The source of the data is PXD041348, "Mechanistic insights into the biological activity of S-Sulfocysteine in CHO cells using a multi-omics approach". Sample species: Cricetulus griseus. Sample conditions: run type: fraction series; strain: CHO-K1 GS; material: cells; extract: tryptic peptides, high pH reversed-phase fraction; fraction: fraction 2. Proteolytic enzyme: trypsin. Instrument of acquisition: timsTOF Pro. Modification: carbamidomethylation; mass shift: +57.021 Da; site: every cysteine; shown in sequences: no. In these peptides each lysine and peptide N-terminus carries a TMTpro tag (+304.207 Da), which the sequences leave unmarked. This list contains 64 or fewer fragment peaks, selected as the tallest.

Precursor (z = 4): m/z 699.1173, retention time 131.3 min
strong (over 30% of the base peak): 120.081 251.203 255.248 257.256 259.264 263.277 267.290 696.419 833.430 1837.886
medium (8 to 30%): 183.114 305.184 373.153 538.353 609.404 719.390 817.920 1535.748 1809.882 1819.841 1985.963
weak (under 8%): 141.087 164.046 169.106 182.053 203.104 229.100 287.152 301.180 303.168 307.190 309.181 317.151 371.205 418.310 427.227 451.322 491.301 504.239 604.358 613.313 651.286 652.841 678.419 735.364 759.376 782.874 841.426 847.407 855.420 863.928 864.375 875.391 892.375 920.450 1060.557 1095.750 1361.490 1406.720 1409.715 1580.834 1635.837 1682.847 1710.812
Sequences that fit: {"LGEDNINVVEGNEQFISASK plus a sodium ion in place of a proton (+21.982 Da), site not determined": "high, 90%"}
Protein: Serine protease 1 (PRSS1, P00760) | Location: 73-92
Identified fragments:
  120.08 imm. F
  451.32 y1+
  538.35 y2+
  604.36 b3+
  678.42 y4-H2O+
  696.42 y4+
  719.39 b4+
  759.38 y11-H2O++
  817.92 y12++
  833.43 b5+
  1060.56 b7+
  1406.72 y10+
  1535.75 y11+
  1809.88 a14+
  1837.89 b14+